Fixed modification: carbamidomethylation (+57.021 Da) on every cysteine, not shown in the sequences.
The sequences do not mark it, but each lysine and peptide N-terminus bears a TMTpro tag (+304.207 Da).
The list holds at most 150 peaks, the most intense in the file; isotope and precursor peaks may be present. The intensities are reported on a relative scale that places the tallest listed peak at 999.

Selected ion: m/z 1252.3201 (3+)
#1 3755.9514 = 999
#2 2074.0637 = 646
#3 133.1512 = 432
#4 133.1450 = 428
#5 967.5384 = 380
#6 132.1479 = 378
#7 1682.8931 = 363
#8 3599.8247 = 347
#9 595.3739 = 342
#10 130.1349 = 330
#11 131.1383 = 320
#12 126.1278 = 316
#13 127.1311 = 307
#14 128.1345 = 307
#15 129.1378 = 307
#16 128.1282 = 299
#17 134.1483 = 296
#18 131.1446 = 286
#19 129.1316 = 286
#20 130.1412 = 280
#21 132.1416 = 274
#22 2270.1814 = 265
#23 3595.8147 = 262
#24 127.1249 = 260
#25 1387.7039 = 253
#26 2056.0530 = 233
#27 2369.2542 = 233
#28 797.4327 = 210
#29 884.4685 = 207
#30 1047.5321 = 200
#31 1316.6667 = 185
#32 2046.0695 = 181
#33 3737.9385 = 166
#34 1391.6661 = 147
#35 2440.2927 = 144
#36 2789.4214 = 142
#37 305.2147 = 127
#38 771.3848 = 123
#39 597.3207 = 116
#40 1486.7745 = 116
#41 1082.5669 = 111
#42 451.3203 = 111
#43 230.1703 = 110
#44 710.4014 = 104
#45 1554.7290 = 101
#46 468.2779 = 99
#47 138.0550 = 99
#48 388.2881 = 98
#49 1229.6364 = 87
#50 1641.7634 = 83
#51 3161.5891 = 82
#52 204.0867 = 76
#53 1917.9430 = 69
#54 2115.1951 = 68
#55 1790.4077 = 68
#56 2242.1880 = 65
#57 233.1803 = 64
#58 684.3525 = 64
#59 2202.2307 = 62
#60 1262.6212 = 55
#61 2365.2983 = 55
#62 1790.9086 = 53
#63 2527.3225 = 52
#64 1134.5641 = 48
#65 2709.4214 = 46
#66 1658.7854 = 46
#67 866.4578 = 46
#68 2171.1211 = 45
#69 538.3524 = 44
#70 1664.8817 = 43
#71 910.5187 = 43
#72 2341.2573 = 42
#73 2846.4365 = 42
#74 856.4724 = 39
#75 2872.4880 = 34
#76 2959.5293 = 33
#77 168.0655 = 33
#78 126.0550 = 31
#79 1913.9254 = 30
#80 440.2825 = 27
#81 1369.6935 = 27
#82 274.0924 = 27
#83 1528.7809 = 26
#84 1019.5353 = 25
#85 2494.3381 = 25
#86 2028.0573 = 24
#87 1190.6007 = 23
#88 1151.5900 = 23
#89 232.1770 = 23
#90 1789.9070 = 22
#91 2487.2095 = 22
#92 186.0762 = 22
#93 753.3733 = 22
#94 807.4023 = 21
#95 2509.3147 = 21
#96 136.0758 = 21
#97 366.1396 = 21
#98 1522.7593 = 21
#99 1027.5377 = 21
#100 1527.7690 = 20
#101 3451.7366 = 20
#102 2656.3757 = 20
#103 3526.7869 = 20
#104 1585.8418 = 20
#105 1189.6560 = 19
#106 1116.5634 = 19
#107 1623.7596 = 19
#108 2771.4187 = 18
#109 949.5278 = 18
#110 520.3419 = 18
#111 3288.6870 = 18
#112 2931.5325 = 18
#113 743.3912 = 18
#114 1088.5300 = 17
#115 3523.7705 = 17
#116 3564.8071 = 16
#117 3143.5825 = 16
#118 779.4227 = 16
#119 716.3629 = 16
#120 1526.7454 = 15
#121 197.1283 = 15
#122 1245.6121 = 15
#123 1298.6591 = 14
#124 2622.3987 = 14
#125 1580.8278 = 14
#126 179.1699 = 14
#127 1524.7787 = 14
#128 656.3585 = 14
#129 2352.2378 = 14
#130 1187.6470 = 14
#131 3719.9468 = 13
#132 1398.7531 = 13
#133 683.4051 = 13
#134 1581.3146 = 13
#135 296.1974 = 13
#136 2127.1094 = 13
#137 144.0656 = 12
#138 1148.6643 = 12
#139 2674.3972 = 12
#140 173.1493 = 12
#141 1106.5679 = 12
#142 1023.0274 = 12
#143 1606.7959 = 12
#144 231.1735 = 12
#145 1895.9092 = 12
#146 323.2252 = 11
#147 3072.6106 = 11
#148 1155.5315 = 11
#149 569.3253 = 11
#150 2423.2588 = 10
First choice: YESSLYSQEYSKPVVASFNGLSDGSK (prob. 99%)
Modifications: only the fixed ones | Theoretical neutral mass: 3753.9559 Da | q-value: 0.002 | Source protein: Microtubule-associated protein 1B (Map1b, P15205) | Measured neutral mass: 3753.938 Da
Explained peaks: 126.1278 is reporter ion | 127.1249 is reporter ion | 127.1311 is reporter ion | 128.1282 is reporter ion | 128.1345 is reporter ion | 129.1316 is reporter ion | 129.1378 is reporter ion | 130.1349 is reporter ion | 130.1412 is reporter ion | 131.1383 is reporter ion | 131.1446 is reporter ion | 132.1416 is reporter ion | 132.1479 is reporter ion | 133.1450 is reporter ion | 133.1512 is reporter ion | 134.1483 is reporter ion | 136.0758 is Imm-Y | 197.1283 is internal-PV | 296.1974 is internal-PVV | 305.2147 is whole tag | 440.2825 is a1 | 451.3203 is y1 | 468.2779 is b1 | 520.3419 is y2-H2O | 538.3524 is y2 | 569.3253 is a2 | 595.3739 is y3 | 597.3207 is b2 | 656.3585 is a3 | 683.4051 is internal-YSK | 684.3525 is b3 | 710.4014 is y4 | 743.3912 is y12++ | 753.3733 is b4-H2O | 771.3848 is b4 | 779.4227 is y5-H2O | 797.4327 is y5 | 856.4724 is a5 | 866.4578 is b5-H2O | 884.4685 is b5 | 910.5187 is y6 | 949.5278 is y7-H2O | 967.5384 is y7 | 1019.5353 is a6 | 1047.5321 is b6 | 1106.5679 is a7 | 1116.5634 is b7-H2O | 1134.5641 is b7 | 1262.6212 is b8 | 1298.6591 is y10-NH3 | 1369.6935 is y11-NH3 | 1391.6661 is b9 | 1554.7290 is b10 | 1623.7596 is b11-H2O | 1641.7634 is b11 | 1664.8817 is y14-NH3 | 2046.0695 is a12 | 2056.0530 is b12-H2O | 2074.0637 is b12 | 2171.1211 is b13 | 2242.1880 is a14 | 2270.1814 is b14 | 2341.2573 is a15 | 2352.2378 is b15-NH3 | 2369.2542 is b15 | 2423.2588 is b16-NH3 | 2440.2927 is b16 | 2509.3147 is b17-H2O | 2527.3225 is b17 | 2656.3757 is b18-H2O | 2674.3972 is b18 | 2771.4187 is b19-NH3 | 3143.5825 is b23-NH3

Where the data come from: The origin of the sample is Rattus norvegicus. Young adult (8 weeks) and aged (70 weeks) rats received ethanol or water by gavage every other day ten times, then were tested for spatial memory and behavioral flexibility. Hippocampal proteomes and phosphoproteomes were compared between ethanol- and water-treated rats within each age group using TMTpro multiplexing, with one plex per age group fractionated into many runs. The sample: material: hippocampus; time: young adult (8 weeks old at start); tmt mix: ethanol gavage and water gavage rats; fraction: 2. Digestion of the proteins employed trypsin. The mass spectrometer used for acquisition was Q Exactive HF.